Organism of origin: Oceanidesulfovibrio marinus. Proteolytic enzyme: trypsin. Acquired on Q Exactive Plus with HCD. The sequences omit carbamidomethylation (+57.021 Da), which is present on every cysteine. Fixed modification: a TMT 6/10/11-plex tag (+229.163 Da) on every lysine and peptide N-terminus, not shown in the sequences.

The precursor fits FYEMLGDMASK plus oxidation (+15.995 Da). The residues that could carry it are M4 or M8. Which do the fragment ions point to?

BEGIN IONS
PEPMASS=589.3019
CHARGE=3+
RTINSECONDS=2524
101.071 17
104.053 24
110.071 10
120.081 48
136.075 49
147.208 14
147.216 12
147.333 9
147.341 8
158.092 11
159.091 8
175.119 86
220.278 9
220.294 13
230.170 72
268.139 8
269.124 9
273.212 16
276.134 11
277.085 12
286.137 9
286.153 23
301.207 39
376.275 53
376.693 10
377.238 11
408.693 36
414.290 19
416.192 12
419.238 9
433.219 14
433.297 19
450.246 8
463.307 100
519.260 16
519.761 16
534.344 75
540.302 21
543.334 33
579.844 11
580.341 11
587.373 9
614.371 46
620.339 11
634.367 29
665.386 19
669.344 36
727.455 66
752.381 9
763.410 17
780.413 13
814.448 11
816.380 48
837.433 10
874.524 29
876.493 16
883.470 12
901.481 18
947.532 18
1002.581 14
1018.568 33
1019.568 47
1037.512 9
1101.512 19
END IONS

Looking at y4 at 665.386, b4 at 816.380 and b7 at 1101.512, the match is with M4, not with M8. Site = M4; peptide = FYEM[+15.9949]LGDMASK.

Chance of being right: 99%
Peak assignments:
  104.053 M immonium
  120.081 F immonium
  136.075 Y immonium
  230.170 tag ion
  286.137 internal LGD
  376.275 y1
  377.238 b1
  463.307 y2
  534.344 y3
  540.302 b2
  665.386 y4
  669.344 b3
  752.381 b4-64
  780.413 y5
  816.380 b4
  837.433 y6
  1037.512 b7-64
  1101.512 b7
Likely co-fragmented peptide: AIEALFQR, 2+, precursor 588.85. Ions: y1 175.119, b2 414.290, y3 450.246, b3 543.334, b4 614.371, y5 634.367, b5 727.455, y6 763.410, b6 874.524, y7 876.493, b7 1002.581